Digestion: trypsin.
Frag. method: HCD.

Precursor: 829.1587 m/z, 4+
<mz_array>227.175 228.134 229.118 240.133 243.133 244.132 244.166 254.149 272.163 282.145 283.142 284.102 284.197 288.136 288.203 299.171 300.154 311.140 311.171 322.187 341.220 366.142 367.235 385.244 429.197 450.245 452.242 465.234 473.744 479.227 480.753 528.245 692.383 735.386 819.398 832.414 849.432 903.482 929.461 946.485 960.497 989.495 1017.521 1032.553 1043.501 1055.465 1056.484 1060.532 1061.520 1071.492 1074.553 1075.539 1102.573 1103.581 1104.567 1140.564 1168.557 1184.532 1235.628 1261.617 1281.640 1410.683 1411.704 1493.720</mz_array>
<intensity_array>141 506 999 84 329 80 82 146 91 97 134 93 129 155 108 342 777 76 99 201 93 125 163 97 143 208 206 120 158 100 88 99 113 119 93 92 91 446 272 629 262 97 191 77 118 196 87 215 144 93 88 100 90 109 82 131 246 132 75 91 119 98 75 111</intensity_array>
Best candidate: not identified